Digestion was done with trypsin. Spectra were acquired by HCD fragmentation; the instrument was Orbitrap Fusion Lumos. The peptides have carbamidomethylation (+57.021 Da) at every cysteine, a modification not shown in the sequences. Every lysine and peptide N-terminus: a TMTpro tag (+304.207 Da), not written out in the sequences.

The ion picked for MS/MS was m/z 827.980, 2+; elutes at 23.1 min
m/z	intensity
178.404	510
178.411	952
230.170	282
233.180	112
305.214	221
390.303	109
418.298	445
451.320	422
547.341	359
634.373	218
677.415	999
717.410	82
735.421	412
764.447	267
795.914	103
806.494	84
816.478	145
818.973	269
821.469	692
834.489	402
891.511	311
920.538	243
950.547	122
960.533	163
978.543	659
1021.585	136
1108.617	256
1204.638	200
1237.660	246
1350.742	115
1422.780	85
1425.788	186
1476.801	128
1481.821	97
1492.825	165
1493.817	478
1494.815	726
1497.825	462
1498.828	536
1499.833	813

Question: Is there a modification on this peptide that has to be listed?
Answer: No, none to report.

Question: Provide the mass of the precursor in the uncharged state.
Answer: The neutral mass is 1653.945 Da, from (m/z − 1.00728) × 2.

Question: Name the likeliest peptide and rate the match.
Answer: {"LESTVGSPEK": "very strong, 99%"}

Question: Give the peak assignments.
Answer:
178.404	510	none
178.411	952	none
230.170	282	none
233.180	112	none
305.214	221	intact tag
390.303	109	a1
418.298	445	b1
451.320	422	y1
547.341	359	b2
634.373	218	b3
677.415	999	y3
717.410	82	b4-H2O
735.421	412	b4
764.447	267	y4
795.914	103	none
806.494	84	a5
816.478	145	b5-H2O
818.973	269	parent-H2O^2
821.469	692	y5
834.489	402	b5
891.511	311	b6
920.538	243	y6
950.547	122	a7
960.533	163	b7-H2O
978.543	659	b7
1021.585	136	y7
1108.617	256	y8
1204.638	200	b9
1237.660	246	y9
1350.742	115	none
1422.780	85	none
1425.788	186	none
1476.801	128	none
1481.821	97	none
1492.825	165	none
1493.817	478	none
1494.815	726	none
1497.825	462	none
1498.828	536	none
1499.833	813	none

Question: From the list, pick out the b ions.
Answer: b1, b2, b3, b4, b5, b6, b7 and b9.

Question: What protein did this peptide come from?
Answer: Histone acetyltransferase KAT8 (KAT8, Q9H7Z6), residues 342 to 351.

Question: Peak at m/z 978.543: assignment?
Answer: Ion b7 is the peak at m/z 978.543: the first 7 residues (LESTVGS), charge 1+.

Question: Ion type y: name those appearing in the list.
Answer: y1, y3, y4, y5, y6, y7, y8 and y9.